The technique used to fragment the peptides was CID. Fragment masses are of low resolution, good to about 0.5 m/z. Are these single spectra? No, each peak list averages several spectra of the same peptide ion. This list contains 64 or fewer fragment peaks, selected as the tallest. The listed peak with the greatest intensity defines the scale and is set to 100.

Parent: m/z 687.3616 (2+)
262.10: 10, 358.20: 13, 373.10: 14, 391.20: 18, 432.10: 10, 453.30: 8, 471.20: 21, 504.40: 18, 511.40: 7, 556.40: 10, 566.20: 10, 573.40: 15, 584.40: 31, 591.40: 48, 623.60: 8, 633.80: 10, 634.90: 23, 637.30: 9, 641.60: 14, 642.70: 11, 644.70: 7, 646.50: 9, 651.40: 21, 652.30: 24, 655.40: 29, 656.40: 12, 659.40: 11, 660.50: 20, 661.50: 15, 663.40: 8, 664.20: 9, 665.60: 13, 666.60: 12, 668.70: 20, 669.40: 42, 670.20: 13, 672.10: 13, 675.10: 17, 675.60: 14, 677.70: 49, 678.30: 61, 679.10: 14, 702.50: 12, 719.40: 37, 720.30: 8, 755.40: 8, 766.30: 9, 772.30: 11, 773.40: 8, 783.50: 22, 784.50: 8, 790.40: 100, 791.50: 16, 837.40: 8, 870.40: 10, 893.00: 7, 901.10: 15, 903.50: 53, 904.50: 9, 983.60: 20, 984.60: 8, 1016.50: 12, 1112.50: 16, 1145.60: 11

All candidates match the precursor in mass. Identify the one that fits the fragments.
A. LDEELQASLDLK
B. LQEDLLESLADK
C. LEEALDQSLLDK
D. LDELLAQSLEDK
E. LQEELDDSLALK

Selected: D, LDELLAQSLEDK. Compare the matched b and y ions: 5 for A, 2 for B, 4 for C, 18 for D and 1 for E.

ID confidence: confident
Ion assignments:
262.10 y2
358.20 b3
391.20 y3
453.30 b4-H2O
471.20 b4
504.40 y4
556.40 a5
573.40 y10²⁺ or y5-H2O
584.40 b5
591.40 y5
637.30 b6-H2O
655.40 b6
656.40 b6 iso1
678.30 parent-H2O²⁺
719.40 y6
720.30 y6 iso1
783.50 b7
784.50 b7 iso1
790.40 y7
791.50 y7 iso1
870.40 b8
903.50 y8
904.50 y8 iso1
983.60 b9
984.60 b9 iso1
1016.50 y9
1112.50 b10
1145.60 y10